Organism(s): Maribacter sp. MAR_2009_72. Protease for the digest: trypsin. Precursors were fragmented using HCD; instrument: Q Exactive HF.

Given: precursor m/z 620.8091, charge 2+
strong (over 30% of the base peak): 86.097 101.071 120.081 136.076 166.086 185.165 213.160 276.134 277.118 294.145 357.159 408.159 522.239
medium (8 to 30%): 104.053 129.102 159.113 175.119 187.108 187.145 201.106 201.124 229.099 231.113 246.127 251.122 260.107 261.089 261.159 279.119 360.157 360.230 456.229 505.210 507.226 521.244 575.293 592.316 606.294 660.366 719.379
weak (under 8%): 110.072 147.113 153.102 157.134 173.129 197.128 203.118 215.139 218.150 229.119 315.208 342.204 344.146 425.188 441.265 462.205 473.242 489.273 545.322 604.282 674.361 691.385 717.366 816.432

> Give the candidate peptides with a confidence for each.
VLFMEVPMQF
Est. probability: 99%

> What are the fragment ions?
86.10,L/I immonium
101.07,Q immonium
104.05,M immonium
120.08,F immonium
166.09,y(1)
185.17,a(2)
197.13,int. VP
201.11,int. PM-CO
201.12,int. EV-CO
213.16,b(2)
229.10,int. PM
229.12,int. EV
260.11,int. MQ
261.09,int. ME
261.16,int. LF
276.13,y(2)-H2O
277.12,y(2)-NH3
294.15,y(2)
357.16,int. PMQ
360.16,int. MEV
360.23,b(3)
408.16,y(3)-NH3
425.19,y(3)
456.23,int. VPMQ
505.21,y(4)-NH3
507.23,int. FMEV
521.24,int. LFME
522.24,y(4)
604.28,y(5)-NH3
691.39,a(6)
719.38,b(6)
816.43,b(7)